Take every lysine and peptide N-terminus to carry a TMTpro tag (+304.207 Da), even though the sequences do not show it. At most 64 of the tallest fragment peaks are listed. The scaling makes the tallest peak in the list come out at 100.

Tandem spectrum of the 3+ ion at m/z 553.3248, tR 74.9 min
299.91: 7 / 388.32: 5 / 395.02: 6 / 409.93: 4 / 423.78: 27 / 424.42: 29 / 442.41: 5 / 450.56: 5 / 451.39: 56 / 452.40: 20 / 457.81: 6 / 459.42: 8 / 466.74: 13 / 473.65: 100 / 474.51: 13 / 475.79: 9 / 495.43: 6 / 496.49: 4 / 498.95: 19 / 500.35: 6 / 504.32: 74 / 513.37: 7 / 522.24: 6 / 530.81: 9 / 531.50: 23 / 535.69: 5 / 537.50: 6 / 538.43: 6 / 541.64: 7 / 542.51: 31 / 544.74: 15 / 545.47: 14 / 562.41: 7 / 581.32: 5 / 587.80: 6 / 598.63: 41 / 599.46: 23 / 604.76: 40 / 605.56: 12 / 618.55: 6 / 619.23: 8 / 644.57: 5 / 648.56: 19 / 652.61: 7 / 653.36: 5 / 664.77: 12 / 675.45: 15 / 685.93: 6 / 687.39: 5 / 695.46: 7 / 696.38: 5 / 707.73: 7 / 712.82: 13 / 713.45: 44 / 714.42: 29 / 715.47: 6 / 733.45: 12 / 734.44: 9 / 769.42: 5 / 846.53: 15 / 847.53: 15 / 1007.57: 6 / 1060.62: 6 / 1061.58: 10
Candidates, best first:
- ALEDLVDFK (confidence 0.90)
- RHDFSLFK (confidence 0.05)
Modified residues: only the fixed ones
Formula: C64[13C]14H126N12[15N]4O22
Calculated monoisotopic mass: 1656.9584 Da
Precursor error: -3.5 ppm
Explained intensity: 36%
Bonds covered: 6 of 8
Measured neutral mass: 1656.953 Da
Fragment ions for the first candidate:
299.91: 7 (?) / 388.32: 5 (?) / 395.02: 6 (?) / 409.93: 4 (?) / 423.78: 27 (b(5)^2) / 424.42: 29 (?) / 442.41: 5 (?) / 450.56: 5 (?) / 451.39: 56 (y(1)) / 452.40: 20 (y(1)+i) / 457.81: 6 (?) / 459.42: 8 (?) / 466.74: 13 (?) / 473.65: 100 (b(6)^2) / 474.51: 13 (?) / 475.79: 9 (?) / 495.43: 6 (?) / 496.49: 4 (?) / 498.95: 19 (?) / 500.35: 6 (?) / 504.32: 74 (?) / 513.37: 7 (?) / 522.24: 6 (?) / 530.81: 9 (b(7)^2) / 531.50: 23 (?) / 535.69: 5 (?) / 537.50: 6 (?) / 538.43: 6 (?) / 541.64: 7 (?) / 542.51: 31 (?) / 544.74: 15 (?) / 545.47: 14 (?) / 562.41: 7 (?) / 581.32: 5 (?) / 587.80: 6 (?) / 598.63: 41 (?) / 599.46: 23 (?) / 604.76: 40 (b(8)^2) / 605.56: 12 (?) / 618.55: 6 (b(3)) / 619.23: 8 (?) / 644.57: 5 (?) / 648.56: 19 (?) / 652.61: 7 (?) / 653.36: 5 (?) / 664.77: 12 (?) / 675.45: 15 (?) / 685.93: 6 (?) / 687.39: 5 (?) / 695.46: 7 (y(3)-H2O) / 696.38: 5 (?) / 707.73: 7 (?) / 712.82: 13 (?) / 713.45: 44 (y(3)) / 714.42: 29 (?) / 715.47: 6 (?) / 733.45: 12 (b(4)) / 734.44: 9 (?) / 769.42: 5 (?) / 846.53: 15 (b(5)) / 847.53: 15 (?) / 1007.57: 6 (?) / 1060.62: 6 (b(7)) / 1061.58: 10 (?)

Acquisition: The sample was obtained from Homo sapiens. Sample details: strain: HEK293T; material: cultured cells; extract: AHA-labelled newly synthesized proteins, streptavidin enrichment. Digestion: trypsin. Instrument = Orbitrap Fusion Lumos; fragmentation = CID. Expect fragment mass errors of up to 0.5 m/z.